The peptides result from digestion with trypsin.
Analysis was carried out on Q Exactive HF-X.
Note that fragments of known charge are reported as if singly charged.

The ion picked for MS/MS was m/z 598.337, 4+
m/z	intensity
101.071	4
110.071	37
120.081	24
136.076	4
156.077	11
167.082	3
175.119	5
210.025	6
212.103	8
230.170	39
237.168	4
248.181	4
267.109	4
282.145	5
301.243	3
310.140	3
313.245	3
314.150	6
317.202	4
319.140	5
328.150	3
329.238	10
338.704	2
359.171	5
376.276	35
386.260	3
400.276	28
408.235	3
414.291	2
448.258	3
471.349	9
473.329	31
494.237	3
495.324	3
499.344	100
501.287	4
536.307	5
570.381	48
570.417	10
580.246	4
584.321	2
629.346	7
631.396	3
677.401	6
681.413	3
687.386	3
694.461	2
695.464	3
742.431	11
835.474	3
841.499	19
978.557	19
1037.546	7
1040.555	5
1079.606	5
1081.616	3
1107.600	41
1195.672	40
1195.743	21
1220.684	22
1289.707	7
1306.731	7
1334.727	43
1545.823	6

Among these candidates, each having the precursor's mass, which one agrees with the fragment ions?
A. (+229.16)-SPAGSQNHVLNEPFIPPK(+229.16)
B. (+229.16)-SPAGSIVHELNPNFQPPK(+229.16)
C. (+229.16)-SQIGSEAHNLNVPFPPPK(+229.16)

Candidate B.

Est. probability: 99%
Assignments: 570.381 (y3), 1334.727 (b11), 1107.600 (b9), 1195.672 (parent^2+), 230.170 (cleaved tag), 110.071 (imm. H), 376.276 (y1), 473.329 (y2), 120.081 (imm. F), 1220.684 (b10), 841.499 (b7), 978.557 (b8), 742.431 (b6), 212.103 (int NP), 629.346 (b5), 1306.731 (a11), 1545.823 (b13), 359.171 (int PNF), 1079.606 (a9), 237.168 (y2^2+), 317.202 (b1), 101.071 (imm. Q), 267.109 (int HE), 681.413 (y4-17), 494.237 (int HELN), 386.260 (a2)